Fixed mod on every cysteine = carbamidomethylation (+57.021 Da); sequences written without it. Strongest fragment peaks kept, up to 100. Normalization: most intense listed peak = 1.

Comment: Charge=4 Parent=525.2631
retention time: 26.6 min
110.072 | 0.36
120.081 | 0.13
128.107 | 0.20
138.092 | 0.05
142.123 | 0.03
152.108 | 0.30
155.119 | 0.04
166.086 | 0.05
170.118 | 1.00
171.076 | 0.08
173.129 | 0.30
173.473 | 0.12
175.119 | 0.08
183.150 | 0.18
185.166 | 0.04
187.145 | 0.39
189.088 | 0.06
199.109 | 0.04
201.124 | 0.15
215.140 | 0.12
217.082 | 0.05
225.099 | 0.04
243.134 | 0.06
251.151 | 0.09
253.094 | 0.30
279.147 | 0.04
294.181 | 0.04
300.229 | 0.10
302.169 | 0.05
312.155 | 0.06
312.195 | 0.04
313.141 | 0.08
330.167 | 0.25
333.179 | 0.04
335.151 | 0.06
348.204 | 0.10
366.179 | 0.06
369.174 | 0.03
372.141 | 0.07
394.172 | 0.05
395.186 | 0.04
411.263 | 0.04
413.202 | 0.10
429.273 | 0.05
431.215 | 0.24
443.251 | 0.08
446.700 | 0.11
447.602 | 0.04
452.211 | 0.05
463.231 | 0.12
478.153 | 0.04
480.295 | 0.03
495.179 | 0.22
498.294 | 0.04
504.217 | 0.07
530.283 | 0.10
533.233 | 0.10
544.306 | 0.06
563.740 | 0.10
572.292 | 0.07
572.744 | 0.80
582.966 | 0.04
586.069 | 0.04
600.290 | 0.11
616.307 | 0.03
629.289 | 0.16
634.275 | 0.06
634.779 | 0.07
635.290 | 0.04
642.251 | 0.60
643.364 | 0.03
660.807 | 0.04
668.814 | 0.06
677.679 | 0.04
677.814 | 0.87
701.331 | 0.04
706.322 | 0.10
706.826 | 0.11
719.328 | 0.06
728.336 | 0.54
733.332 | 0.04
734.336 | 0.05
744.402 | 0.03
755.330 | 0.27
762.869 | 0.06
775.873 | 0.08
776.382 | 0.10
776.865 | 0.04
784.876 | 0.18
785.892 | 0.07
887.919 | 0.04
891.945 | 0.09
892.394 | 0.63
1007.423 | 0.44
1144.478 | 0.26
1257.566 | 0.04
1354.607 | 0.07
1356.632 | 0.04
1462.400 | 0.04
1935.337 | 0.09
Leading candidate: VTDK(+86.04)LTPIHDHIFCCR [90%]
PTMs: hydroxyisobutyrylation on K4 | Formula: C91H144N26O27S2 | Matched intensity: 69% | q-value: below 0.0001 | Protein's organism: Mus musculus | Residues whose order the peaks leave open: V1-T2
Marked peaks:
677.814: y10++
572.744: y8++
892.394: y6
642.251: y4
728.336: y11++
1007.423: y7
187.145: LT-CO internal
110.072: imm. H
173.129: a2
253.094: HD internal
755.330: y5
1144.478: y8
330.167: DK(+86.04) internal
431.215: TDK(+86.04) internal
495.179: y3
784.876: y12++
629.289: y9++
201.124: b2
120.081: imm. F
215.140: LT internal
463.231: PIHD internal
600.290: PIHDH internal
446.700: y6++
530.283: b4
563.740: y8-H2O++
348.204: PIH internal
413.202: TDK(+86.04)-H2O internal
891.945: y13++
251.151: IH internal
775.873: y12-H2O++
443.251: DK(+86.04)L internal
175.119: y1
1354.607: y10
504.217: y7++
366.179: IHD internal
189.088: TD-CO internal
335.151: y2
668.814: y10-H2O++
719.328: y11-H2O++
429.273: K(+86.04)LT internal
217.082: TD internal
452.211: y10+++
302.169: DK(+86.04)-CO internal
312.195: LTP internal
1257.566: y9
294.181: LTP-H2O internal
199.109: TP internal
225.099: HD-CO internal
411.263: K(+86.04)LT-H2O internal
478.153: y3-NH3
643.364: b5

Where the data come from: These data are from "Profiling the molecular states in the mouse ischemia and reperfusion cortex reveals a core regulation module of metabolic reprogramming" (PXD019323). The sample material stems from Mus musculus. Protease for the digest: trypsin. Instrument used: Q Exactive Plus. Fragmentation used: HCD.